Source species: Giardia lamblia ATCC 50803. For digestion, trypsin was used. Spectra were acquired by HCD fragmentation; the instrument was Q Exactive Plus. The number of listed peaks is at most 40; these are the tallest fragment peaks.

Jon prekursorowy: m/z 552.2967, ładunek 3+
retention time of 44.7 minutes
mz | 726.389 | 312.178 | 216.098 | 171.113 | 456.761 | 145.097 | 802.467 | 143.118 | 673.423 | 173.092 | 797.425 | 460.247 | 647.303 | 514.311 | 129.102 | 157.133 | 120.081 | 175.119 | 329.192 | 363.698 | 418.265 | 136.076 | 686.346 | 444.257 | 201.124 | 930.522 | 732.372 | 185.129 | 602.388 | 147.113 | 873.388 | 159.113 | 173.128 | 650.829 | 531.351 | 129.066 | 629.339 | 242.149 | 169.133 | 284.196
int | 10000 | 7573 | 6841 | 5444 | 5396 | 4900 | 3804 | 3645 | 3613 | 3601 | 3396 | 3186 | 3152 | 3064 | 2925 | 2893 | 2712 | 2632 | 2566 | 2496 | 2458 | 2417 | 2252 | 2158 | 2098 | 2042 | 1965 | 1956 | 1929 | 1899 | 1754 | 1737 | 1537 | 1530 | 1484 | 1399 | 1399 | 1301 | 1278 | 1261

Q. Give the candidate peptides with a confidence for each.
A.
1. VAIADTSSLAPN[Deamidated]GKPGR	very high

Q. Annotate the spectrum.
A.
ion	m/z
y7	726.389
b2	171.113
a2	143.118
y8	797.425
y5	514.311
y1	175.119
y3	329.192
y7^2	363.698
y14^2	686.346
b16-17^2	732.372
y13^2	650.829
y6	629.339
b3	284.196

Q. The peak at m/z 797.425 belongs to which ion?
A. Identity of m/z 797.425: y8 - the last 8 residues (APNGKPGR), charge 1+.

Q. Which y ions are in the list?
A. y1, y3, y5, y6, y7, y8, y13 and y14.